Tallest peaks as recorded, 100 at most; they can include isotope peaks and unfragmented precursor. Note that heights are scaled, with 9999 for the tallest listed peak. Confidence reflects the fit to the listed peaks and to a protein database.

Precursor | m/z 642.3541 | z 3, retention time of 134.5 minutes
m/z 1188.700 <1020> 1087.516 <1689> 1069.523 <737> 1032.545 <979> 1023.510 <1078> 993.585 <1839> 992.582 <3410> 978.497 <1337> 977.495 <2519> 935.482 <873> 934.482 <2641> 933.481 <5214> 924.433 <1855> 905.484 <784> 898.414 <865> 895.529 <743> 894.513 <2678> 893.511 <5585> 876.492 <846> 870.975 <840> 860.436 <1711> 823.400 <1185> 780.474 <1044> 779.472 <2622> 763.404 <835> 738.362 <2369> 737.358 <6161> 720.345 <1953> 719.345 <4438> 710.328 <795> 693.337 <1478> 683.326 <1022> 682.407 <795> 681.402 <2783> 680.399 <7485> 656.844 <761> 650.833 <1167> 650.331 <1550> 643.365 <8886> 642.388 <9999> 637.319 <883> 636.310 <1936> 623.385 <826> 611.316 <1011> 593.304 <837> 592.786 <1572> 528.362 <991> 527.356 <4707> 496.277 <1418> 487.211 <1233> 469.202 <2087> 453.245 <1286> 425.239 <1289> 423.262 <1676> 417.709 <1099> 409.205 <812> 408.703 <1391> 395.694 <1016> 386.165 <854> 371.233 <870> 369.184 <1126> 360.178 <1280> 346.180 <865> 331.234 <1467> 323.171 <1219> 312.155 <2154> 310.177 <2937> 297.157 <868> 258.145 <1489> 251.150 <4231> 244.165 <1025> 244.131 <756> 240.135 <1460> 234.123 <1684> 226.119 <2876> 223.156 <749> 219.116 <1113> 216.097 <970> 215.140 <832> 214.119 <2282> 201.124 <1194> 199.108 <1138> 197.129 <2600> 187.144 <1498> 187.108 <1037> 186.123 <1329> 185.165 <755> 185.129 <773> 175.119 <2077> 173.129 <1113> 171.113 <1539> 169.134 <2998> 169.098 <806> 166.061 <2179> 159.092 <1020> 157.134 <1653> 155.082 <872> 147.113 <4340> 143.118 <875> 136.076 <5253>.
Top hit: IHPSSNTPVVNVGTVIYK [99%]
Molecular formula: C87H141N23O26; Precursor mass error: -0.7 ppm; Intensity explained: 54%; Backbone bonds with an ion: 11 of 17; Protein: Mucin-16 (MUC16, Q8WXI7); Observed mass: 1924.040 Da
Interpreted peaks:
y6: 680.399
b7: 737.358
y8: 893.511
immonium Y: 136.076
b9: 933.481
b7-H2O: 719.345
y1: 147.113
b2: 251.150
y9: 992.582
internal PV-CO: 169.134
y2: 310.177
y6 M+1: 681.402
y8 M+1: 894.513
b9 M+1: 934.482
y7: 779.472
internal PV: 197.129
b7 M+1: 738.362
internal VN: 214.119
b7-H2O M+1: 720.345
b6: 636.310
y9 M+1: 993.585
y3: 423.262
internal TP-CO: 171.113
internal VGT: 258.145
internal VGT-H2O: 240.135
b8-H2O²⁺: 408.703
internal VN-CO: 186.123
b7-H2O²⁺: 360.178
internal TV: 201.124
internal TP: 199.108
b7²⁺: 369.184
internal TV-CO: 173.129
b8²⁺: 417.709
y7 M+1: 780.474
y11: 1188.700
b10: 1032.545
internal NT: 216.097
b9 M+2: 935.482
internal GTVI: 371.233
internal PSSN: 386.165
y8-NH3: 876.492
b8-H2O²⁺ M+1: 409.205
y6 M+2: 682.407
a9: 905.484
a2: 223.156

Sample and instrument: Taxon: Homo sapiens. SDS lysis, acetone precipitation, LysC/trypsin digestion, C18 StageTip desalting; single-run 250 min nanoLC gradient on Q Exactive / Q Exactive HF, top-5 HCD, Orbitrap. Recorded for this sample: material: high-grade serous ovarian tumour tissue; clinical group: high-grade serous ovarian cancer. Protease: trypsin. Peptides were fragmented with HCD.